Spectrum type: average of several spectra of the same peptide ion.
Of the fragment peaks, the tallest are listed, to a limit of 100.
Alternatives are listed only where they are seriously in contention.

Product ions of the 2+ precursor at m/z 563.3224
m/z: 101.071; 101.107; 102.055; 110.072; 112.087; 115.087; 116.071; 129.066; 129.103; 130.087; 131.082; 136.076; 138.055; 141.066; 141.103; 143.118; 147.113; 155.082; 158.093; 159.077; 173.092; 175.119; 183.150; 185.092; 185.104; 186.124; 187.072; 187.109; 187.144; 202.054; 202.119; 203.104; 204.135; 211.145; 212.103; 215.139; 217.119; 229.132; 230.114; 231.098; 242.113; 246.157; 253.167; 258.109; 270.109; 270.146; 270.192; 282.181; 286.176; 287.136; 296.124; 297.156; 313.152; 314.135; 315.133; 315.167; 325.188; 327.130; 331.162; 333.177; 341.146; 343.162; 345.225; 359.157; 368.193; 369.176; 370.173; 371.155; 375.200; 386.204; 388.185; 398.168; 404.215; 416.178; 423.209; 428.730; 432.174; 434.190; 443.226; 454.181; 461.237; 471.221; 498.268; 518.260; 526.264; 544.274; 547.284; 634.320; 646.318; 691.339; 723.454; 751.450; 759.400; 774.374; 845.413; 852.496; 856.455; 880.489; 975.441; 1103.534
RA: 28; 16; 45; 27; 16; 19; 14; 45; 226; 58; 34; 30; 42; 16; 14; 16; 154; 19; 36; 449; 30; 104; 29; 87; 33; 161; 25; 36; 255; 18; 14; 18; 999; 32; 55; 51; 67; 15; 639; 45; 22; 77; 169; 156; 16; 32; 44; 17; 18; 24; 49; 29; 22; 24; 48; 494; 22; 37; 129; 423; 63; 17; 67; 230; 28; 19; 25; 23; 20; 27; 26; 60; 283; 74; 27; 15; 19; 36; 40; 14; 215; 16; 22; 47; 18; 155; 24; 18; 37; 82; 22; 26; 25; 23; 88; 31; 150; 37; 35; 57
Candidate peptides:
* LRPLAAEEAR (fairly confident, 90%)
Mods: none
Calculated monoisotopic mass: 1124.6302 Da
Bonds covered: 6 of 9
Protein's organism: Escherichia coli
Order taken from the database: L1-R2, A5-E7
Labelled peaks: 102.055 is E immonium, 112.087 is R-NH3 immonium, 158.093 is y1-NH3, 175.119 is y1, 229.132 is y2-NH3, 246.157 is y2, 253.167 is b2-NH3, 270.192 is b2, 375.200 is y3, 428.730 is y8++, 498.268 is y9-NH3++, 646.318 is y6, 723.454 is a7, 751.450 is b7, 759.400 is y7, 852.496 is a8, 856.455 is y8, 880.489 is b8

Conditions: Organism(s): Escherichia coli. Tandem mass spectra were obtained by HCD.